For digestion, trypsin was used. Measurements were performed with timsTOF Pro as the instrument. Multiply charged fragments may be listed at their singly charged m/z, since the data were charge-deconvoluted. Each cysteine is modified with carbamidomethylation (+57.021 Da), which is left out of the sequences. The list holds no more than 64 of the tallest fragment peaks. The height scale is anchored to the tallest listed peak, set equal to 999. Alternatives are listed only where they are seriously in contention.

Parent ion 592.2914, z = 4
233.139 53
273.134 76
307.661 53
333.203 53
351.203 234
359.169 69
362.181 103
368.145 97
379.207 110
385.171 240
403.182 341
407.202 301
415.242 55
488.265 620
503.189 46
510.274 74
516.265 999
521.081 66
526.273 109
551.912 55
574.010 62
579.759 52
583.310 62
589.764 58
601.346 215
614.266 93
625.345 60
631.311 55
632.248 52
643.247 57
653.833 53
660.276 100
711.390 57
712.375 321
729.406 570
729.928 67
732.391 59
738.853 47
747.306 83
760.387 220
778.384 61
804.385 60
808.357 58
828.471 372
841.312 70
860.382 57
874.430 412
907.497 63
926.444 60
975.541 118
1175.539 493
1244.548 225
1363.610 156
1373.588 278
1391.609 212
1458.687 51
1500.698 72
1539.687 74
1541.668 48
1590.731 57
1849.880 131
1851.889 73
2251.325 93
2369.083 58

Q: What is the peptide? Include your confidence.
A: HQHIPFNWDSEFVQLHFGK
Conf.: 0.99
Alternative assignments: none

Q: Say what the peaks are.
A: 351.203 [y3]; 359.169 [internal PFN]; 379.207 [internal QHI]; 385.171 [b3-H2O]; 403.182 [b3]; 488.265 [y4]; 503.189 [internal NWDS]; 516.265 [b4]; 526.273 [internal QLHF]; 579.759 [b9-NH3²⁺]; 601.346 [y5]; 653.833 [y11²⁺]; 660.276 [internal PFNWD]; 712.375 [y6-NH3]; 729.406 [y6]; 732.391 [a6]; 747.306 [internal PFNWDS]; 760.387 [b6]; 828.471 [y7]; 874.430 [b7]; 975.541 [y8]; 1175.539 [b9]; 1244.548 [b10-H2O]; 1363.610 [a11]; 1373.588 [b11-H2O]; 1391.609 [b11]

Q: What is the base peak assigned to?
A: The annotation at m/z 516.265 is b4, which stands for the first 4 residues (HQHI), charge 1+.

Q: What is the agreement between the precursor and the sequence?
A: The calculated m/z comes out at 592.2921, for an error of -1.2 ppm.